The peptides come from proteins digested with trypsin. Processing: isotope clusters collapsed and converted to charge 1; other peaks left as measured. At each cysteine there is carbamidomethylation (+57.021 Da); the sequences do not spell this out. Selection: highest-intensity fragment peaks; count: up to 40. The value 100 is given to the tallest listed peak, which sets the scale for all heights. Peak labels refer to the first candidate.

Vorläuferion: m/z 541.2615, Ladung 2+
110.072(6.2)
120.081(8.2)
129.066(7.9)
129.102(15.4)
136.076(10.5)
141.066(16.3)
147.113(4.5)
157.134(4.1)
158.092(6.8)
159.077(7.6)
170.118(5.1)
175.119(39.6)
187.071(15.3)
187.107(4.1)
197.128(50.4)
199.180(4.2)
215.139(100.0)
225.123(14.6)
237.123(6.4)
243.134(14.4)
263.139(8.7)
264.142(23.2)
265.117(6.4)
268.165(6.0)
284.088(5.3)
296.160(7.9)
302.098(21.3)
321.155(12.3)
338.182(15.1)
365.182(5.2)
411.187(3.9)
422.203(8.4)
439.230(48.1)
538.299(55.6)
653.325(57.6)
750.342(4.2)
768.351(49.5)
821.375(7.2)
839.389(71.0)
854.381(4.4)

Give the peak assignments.
Imm-Y 136.076
y1-17 158.092
internal AD-28 159.077
y1 175.119
internal AD 187.071
a2 215.139
b2-18 225.123
internal TY-28 237.123
b2 243.134
internal TY 265.117
b3-18 296.160
internal ADD 302.098
y2-17 321.155
y2 338.182
b4-18 411.187
y3-17 422.203
y3 439.230
y4 538.299
y5 653.325
y6-18 750.342
y6 768.351
y7-18 821.375
y7 839.389

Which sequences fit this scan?
ELADDVTYR
Probability correct: 99%

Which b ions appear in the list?
b2.

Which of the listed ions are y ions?
y1, y2, y3, y4, y5, y6 and y7.

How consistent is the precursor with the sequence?
The calculated m/z equals 541.2617; accordingly, the error equals -0.3 ppm.

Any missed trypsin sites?
Missed cleavages: none.